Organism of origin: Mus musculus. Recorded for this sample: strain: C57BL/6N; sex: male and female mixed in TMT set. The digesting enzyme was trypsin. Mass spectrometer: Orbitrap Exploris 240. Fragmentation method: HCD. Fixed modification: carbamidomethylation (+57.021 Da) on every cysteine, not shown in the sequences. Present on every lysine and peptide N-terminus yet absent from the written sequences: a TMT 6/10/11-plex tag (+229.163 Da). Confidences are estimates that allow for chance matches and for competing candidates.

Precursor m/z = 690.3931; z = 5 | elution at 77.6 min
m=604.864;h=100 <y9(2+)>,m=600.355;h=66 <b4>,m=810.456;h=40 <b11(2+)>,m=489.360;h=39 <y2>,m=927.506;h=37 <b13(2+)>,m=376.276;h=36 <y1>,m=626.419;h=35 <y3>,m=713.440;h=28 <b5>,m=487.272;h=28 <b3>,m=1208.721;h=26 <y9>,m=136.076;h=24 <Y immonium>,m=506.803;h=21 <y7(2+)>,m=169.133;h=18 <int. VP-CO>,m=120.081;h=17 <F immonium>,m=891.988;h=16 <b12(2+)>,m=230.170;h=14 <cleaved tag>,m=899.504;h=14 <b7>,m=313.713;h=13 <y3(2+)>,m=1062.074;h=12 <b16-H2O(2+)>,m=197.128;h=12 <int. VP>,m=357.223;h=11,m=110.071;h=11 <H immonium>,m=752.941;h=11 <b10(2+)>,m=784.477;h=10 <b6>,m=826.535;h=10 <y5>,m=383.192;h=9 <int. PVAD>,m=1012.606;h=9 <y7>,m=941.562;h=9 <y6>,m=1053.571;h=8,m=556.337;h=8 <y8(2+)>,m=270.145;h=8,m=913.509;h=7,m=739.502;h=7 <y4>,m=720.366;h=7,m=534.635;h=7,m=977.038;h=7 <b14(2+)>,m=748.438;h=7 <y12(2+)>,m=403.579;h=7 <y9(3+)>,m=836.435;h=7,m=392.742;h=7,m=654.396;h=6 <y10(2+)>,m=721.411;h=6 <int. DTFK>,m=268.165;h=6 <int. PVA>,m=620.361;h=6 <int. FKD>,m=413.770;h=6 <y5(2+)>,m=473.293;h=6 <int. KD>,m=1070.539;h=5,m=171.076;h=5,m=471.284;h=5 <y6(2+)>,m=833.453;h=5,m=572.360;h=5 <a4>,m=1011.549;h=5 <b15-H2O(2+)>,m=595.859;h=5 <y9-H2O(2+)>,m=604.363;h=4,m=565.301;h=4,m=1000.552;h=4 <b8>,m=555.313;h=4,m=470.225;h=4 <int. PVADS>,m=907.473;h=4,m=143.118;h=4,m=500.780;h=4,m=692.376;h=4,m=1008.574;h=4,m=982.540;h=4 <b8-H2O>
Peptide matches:
* GAEILADTFKDYAVSTVPVADSLHLK - 99%
Share of listed intensity explained: 88% | Bonds covered: 21 of 25 | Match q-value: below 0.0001 | Protein's organism: Mus musculus | Neutral mass: 3446.929 Da